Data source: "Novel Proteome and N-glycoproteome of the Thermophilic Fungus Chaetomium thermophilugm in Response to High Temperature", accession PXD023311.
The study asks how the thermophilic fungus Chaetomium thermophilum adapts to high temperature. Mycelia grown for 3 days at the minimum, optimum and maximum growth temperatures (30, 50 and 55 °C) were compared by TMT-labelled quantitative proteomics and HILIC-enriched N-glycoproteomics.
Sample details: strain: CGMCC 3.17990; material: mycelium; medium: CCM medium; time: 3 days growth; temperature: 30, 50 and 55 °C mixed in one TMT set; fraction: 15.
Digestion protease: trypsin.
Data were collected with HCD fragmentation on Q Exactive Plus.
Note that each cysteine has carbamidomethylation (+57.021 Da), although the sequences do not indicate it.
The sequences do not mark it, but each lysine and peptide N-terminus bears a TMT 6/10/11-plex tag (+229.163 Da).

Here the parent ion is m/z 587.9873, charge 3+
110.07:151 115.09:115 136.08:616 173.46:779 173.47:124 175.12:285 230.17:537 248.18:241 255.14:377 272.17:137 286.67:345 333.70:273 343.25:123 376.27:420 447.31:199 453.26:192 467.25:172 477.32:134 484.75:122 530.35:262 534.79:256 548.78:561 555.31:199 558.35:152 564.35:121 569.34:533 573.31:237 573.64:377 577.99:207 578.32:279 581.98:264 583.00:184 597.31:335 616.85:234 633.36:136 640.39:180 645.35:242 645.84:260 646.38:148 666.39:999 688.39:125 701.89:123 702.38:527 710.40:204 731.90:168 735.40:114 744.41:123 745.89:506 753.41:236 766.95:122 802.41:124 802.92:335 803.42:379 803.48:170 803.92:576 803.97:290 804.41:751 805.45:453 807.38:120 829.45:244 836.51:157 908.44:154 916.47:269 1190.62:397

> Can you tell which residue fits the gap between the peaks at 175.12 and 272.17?
The match is proline (P): gap 97.05, residue mass 97.05.

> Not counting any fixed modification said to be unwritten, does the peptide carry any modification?
No reportable modification.

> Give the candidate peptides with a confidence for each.
EGRPTYYPPLSPR - 99%

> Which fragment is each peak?
y1	175.12
y2	272.17
y5	569.34
y6	666.39
y6^2	333.70
y7	829.45
y10	1190.62
b3^2	286.67
b6^2	467.25
b7^2	548.78
b8^2	597.31
b9^2	645.84
b10^2	702.38
b11^2	745.89
y2-NH3	255.14
b3-NH3	555.31
b5-NH3	753.41
b6-NH3	916.47
precursor-H2O^3	581.98
immonium Y	136.08
whole tag	230.17

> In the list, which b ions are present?
b3, b6, b7, b8, b9, b10 and b11.

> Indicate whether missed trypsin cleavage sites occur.
Missed cleavages: none.